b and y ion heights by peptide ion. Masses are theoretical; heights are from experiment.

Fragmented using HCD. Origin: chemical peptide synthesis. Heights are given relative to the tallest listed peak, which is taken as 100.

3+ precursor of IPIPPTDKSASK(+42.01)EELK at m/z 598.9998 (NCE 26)
147.113 : 1 <y1>, 211.144 : 14 <b2>, 260.197 : 2 <y2>, 324.228 : 6 <b3>, 687.859 : 8 <y12++>
736.386 : 100 <y13++>, 768.401 : 2 <b14++>, 775.420 : 2 <y6>, 792.928 : 13 <y14++>, 841.454 : 10 <y15++>
933.489 : 1 <y8>

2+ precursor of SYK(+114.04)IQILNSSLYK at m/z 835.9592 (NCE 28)
147.113 : 8 <y1>, 310.176 : 12 <y2>, 493.241 : 80 <b3>, 597.324 : 6 <y5>, 606.325 : 36 <b4>
710.912 : 62 <y11++>, 734.383 : 13 <b5>, 824.451 : 45 <y7>, 847.467 : 12 <b6>, 937.535 : 43 <y8>
960.551 : 9 <b7>, 1065.594 : 100 <y9>, 1178.678 : 87 <y10>, 1420.816 : 10 <y11>

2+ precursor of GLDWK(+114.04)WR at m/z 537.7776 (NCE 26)
171.113 : 31 <b2>, 175.119 : 26 <y1>, 286.140 : 19 <b3>, 361.198 : 36 <y2>, 395.211 : 21 <y4++>
452.725 : 28 <y5++>, 509.267 : 28 <y6++>, 603.336 : 57 <y3>, 714.357 : 12 <b5>, 789.415 : 46 <y4>
900.436 : 6 <b6>, 904.442 : 100 <y5>

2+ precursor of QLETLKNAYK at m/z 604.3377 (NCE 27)
147.113 : 44 <y1>, 242.150 : 42 <b2>, 310.176 : 24 <y2>, 371.193 : 15 <b3>, 381.213 : 8 <y3>
419.245 : 14 <y7++>, 449.753 : 3 <b8++>, 472.240 : 6 <b4>, 483.766 : 20 <y8++>, 495.256 : 28 <y4>
531.285 : 7 <b9++>, 540.308 : 23 <y9++>, 585.324 : 4 <b5>, 623.351 : 40 <y5>, 713.419 : 2 <b6>
736.435 : 25 <y6>, 837.483 : 50 <y7>, 898.499 : 7 <b8>, 966.525 : 100 <y8>, 1061.563 : 13 <b9>
1079.609 : 10 <y9>

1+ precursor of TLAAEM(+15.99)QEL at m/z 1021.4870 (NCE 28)
132.102 : 6 <y1>, 215.139 : 10 <b2>, 286.176 : 35 <b3>, 357.213 : 20 <b4>, 389.203 : 29 <y3>
486.256 : 47 <b5>, 536.238 : 100 <y4>, 633.291 : 49 <b6>, 665.281 : 21 <y5>, 736.318 : 18 <y6>
761.350 : 56 <b7>, 807.355 : 46 <y7>, 890.392 : 65 <b8>

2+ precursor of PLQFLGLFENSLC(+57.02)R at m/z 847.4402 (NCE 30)
211.144 : 18 <b2>, 339.203 : 55 <b3>, 486.271 : 33 <b4>, 599.355 : 13 <b5>, 649.309 : 17 <y5>
656.377 : 9 <b6>, 769.461 : 6 <b7>, 778.351 : 20 <y6>, 925.420 : 40 <y7>, 1038.504 : 19 <y8>
1095.525 : 100 <y9>, 1208.609 : 38 <y10>, 1355.678 : 38 <y11>, 1483.736 : 14 <y12>

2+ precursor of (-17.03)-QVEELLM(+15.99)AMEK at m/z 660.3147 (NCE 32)
147.113 : 25 <y1>, 211.108 : 37 <b2>, 276.155 : 22 <y2>, 340.150 : 58 <b3>, 369.680 : 7 <y6++>
407.196 : 23 <y3>, 426.222 : 6 <y7++>, 469.193 : 66 <b4>, 478.233 : 48 <y4>, 582.277 : 22 <b5>
625.268 : 60 <y5>, 695.361 : 14 <b6>, 738.352 : 100 <y6>, 851.437 : 40 <y7>, 980.479 : 21 <y8>

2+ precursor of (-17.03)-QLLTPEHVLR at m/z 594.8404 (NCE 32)
175.119 : 7 <y1>, 225.123 : 2 <b2>, 288.203 : 6 <y2>, 327.190 : 2 <y5++>, 338.207 : 17 <b3>
375.716 : 51 <y6++>, 387.271 : 5 <y3>, 426.240 : 20 <y7++>, 439.255 : 23 <b4>, 524.330 : 15 <y4>
653.373 : 7 <y5>, 750.426 : 100 <y6>, 802.409 : 2 <b7>, 851.473 : 12 <y7>, 901.478 : 1 <b8>
964.557 : 2 <y8>

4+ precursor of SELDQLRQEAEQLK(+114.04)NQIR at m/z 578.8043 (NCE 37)
175.119 : 35 <y1>, 217.082 : 72 <b2>, 288.203 : 14 <y2>, 386.725 : 8 <y5++>, 416.262 : 23 <y3>
443.267 : 7 <y6++>, 530.305 : 100 <y4>, 550.273 : 6 <b9++>, 772.442 : 87 <y5>, 842.437 : 10 <b7>
870.479 : 5 <y13++>, 885.526 : 51 <y6>, 934.508 : 13 <y14++>, 992.022 : 21 <y15++>, 1013.585 : 16 <y7>
1099.538 : 8 <b9>, 1142.628 : 10 <y8>, 1213.665 : 5 <y9>